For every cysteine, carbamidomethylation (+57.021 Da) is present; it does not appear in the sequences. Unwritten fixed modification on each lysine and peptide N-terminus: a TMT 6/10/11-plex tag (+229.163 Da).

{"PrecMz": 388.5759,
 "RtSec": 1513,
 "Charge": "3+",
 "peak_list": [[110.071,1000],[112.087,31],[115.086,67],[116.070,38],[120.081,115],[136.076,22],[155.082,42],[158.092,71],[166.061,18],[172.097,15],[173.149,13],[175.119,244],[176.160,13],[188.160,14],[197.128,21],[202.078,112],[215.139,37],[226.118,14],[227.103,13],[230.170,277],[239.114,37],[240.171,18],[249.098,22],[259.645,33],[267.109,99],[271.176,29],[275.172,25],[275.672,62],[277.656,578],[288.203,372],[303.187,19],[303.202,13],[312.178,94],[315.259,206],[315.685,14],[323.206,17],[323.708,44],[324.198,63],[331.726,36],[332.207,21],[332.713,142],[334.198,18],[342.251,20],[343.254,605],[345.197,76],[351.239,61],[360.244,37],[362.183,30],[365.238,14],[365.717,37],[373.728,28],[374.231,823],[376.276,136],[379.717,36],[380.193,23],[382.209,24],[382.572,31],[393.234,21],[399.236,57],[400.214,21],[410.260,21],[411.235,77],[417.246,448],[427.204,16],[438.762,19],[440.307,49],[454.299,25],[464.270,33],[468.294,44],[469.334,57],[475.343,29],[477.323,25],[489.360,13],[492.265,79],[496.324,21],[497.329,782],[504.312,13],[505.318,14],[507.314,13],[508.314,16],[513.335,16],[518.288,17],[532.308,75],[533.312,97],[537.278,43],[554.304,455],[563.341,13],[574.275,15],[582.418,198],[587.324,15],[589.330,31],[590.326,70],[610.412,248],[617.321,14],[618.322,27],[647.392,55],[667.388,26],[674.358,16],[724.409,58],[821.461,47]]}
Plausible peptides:
* IPGIHEIR 0.99
PTMs: only the fixed ones
Molecular formula: C50[13C]4H91N14[15N]O13
Monoisotopic mass: 1162.7025 Da
Mass error: +2.9 ppm
Explained intensity: 66%
Bond coverage: 7 of 7
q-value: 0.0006
Protein match: DNA gyrase subunit A (gyrA, A0AAD0YRM2)
Measured neutral mass: 1162.706 Da
Residues whose order the peaks leave open: none
Identified fragments:
* 110.071 = Imm-H
* 112.087 = Imm-R-NH3
* 155.082 = int PG
* 158.092 = y1-NH3
* 175.119 = y1
* 230.170 = intact tag
* 239.114 = int HE-CO
* 249.098 = int HE-H2O
* 267.109 = int HE
* 271.176 = y2-NH3
* 277.656 = y4^2
* 288.203 = y2
* 315.259 = a1
* 334.198 = y5^2
* 343.254 = b1
* 362.183 = int IHE-H2O
* 365.238 = b5-H2O^2
* 380.193 = int IHE
* 382.572 = prec-H2O^3
* 399.236 = y3-H2O
* 411.235 = y7^2
* 417.246 = y3
* 438.762 = b6^2
* 440.307 = b2
* 469.334 = a3
* 497.329 = b3
* 537.278 = y4-NH3
* 554.304 = y4
* 582.418 = a4
* 610.412 = b4
* 667.388 = y5
* 724.409 = y6
* 821.461 = y7

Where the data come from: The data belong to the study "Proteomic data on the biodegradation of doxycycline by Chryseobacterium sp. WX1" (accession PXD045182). organism=Chryseobacterium sp. P567. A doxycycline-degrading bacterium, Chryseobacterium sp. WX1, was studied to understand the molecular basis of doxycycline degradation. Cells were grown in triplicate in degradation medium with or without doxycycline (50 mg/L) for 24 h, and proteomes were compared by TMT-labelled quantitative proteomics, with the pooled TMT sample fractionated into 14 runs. Experimental condition: strain: WX1; material: cells; time: 24 h; medium: doxycycline degradation medium. Peptides were produced with trypsin as the protease. The measurements used Orbitrap Exploris 480 as the mass spectrometer and HCD for fragmentation.